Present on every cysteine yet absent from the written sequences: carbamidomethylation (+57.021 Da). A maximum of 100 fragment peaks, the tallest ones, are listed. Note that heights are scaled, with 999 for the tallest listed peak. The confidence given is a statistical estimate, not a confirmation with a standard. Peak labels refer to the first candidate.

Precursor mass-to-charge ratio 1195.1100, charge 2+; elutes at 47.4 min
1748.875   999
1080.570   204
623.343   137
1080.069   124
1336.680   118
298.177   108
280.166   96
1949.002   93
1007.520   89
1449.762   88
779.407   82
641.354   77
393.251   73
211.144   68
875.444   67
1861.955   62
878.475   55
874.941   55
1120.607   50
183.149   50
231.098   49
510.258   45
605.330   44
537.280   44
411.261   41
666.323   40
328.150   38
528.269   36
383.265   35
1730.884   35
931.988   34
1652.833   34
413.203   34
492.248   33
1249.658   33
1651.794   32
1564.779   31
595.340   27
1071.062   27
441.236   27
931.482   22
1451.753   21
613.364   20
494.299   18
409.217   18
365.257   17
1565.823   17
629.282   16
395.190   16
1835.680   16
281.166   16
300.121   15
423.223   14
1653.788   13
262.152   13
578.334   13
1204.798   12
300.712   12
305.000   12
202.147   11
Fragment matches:
- int. PL-28, 183.149
- int. PL, 211.144
- b2, 231.098
- y2, 262.152
- int. PLS-18, 280.166
- int. PLS, 298.177
- int. PSD, 300.121
- b3, 328.150
- y3, 409.217
- int. PLSL, 411.261
- int. LPSD, 413.203
- b4-18, 423.223
- b4, 441.236
- b5-18, 510.258
- b5, 528.269
- y4, 537.280
- b6-18, 623.343
- int. PSDLSE, 629.282
- b6, 641.354
- y5, 666.323
- y6, 779.407
- y15(2+), 874.941
- y15(2+)+i, 875.444
- y7, 878.475
- y16(2+), 931.482
- y16(2+)+i, 931.988
- y8, 1007.520
- y19-18(2+), 1071.062
- y19(2+), 1080.069
- y19(2+)+i, 1080.570
- y9, 1120.607
- y11, 1336.680
- y12, 1449.762
- y13, 1564.779
- y15, 1748.875
- y16, 1861.955
- y17, 1949.002
ID: TEPLSLPSDLSEIEVLEQFSR
Confidence: 99%
Also possible: -
Mods: none; Formula: C105H169N25O38; Monoisotopic mass: 2388.2060 Da; Share of listed intensity explained: 85%; Source protein: Putative glycine dehydrogenase (Decarboxylating) subunit 1 (gcvPA, A0A0D8FYA5); Organism: Ferrimicrobium acidiphilum; Stretches of unproven order: T1-E2, P7-S8, S11-E12, S20-R21

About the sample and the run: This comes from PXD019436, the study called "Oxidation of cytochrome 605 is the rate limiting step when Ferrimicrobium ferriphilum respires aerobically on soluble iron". The sample analysed here came from Ferrimicrobium acidiphilum DSM 19497. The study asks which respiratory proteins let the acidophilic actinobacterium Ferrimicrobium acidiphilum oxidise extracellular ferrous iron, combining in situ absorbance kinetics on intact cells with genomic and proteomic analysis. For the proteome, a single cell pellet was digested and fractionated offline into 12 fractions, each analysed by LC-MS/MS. Sample conditions: strain: DSM 19497; material: cells. The digesting enzyme was trypsin. Acquired on Orbitrap Fusion with HCD.